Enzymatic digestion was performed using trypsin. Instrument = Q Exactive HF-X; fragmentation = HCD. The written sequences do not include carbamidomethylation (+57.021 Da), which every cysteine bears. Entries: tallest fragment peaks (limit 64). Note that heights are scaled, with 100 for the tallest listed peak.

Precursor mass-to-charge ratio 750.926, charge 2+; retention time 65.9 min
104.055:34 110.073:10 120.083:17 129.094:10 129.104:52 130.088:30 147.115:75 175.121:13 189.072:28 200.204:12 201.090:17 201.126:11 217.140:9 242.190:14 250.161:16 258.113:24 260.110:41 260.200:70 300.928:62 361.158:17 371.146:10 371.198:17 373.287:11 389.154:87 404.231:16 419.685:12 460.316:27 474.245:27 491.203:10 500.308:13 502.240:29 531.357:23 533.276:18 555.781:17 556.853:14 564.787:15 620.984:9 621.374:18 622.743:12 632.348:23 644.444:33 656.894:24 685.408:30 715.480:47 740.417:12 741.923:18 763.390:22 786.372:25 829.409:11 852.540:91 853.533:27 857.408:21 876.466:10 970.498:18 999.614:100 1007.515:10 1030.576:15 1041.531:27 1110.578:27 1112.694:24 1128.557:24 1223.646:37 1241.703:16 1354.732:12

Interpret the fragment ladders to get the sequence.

The precursor has m/z 750.926 and charge 2+, which gives a neutral mass of 1499.837 Da.

Stepping through the y ions from the C-terminus, beginning from water plus a proton (19.018):
y1 147.115: +128.097 = K
y2 260.200: +113.085 = L/I
y3 373.287: +113.087 = L/I
y4 460.316: +87.029 = S
y5 531.357: +71.041 = A
y6 644.444: +113.087 = L/I
y7 715.480: +71.036 = A
y8 852.540: +137.060 = H
y9 999.614: +147.074 = F
y10 1112.694: +113.080 = L/I
From the last y ion to the whole peptide (MH+): 388.15 = a stretch of undetermined residues

b series | from N-terminus | start H+ (1.007):
b2 189.072: +188.065 = tentatively G + M, or S + T, order unknown
b3 260.110: +71.038 = A
b4 389.154: +129.044 = E
b5 502.240: +113.086 = L/I
b7 786.372: +284.132 = tentatively F + H, order unknown
b8 857.408: +71.036 = A
b9 970.498: +113.090 = L/I
b10 1041.531: +71.033 = A
b11 1128.557: +87.026 = S
b13 1354.732: +226.175 = possibly L/I + L/I
MH+ - H2O - last b ion: 128.10 = K

Sequence with mass gaps: [188.065]AELFHALASLLK. Leu and Ile weigh the same, so both are written L.

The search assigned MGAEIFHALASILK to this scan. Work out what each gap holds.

188.065: MG, 188.062 by calculation
The peptide's calculated mass is 1499.817 Da.

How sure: 99%
Marked peaks: immonium M = 104.06 | immonium H = 110.07 | immonium F = 120.08 | y(1)-H2O = 129.10 | y(1)-NH3 = 130.09 | y(1) = 147.12 | b(2) = 189.07 | int. AE = 201.09 | int. SI = 201.13 | y(2)-H2O = 242.19 | int. GAE = 258.11 | b(3) = 260.11 | y(2) = 260.20 | a(4) = 361.16 | b(4)-H2O = 371.15 | int. GAEI = 371.20 | y(3) = 373.29 | b(4) = 389.15 | y(4) = 460.32 | a(5) = 474.25 | y(9)++ = 500.31 | b(5) = 502.24 | y(5) = 531.36 | b(11)-H2O++ = 555.78 | y(10)++ = 556.85 | b(11)++ = 564.79 | y(11)++ = 621.37 | y(6) = 644.44 | y(12)++ = 656.89 | y(13)++ = 685.41 | y(7) = 715.48 | p-H2O++ = 741.92 | b(7) = 786.37 | a(8) = 829.41 | y(8) = 852.54 | b(8) = 857.41 | b(9) = 970.50 | y(9) = 999.61 | b(10) = 1041.53 | y(10) = 1112.69 | b(11) = 1128.56 | b(12)-H2O = 1223.65 | b(13) = 1354.73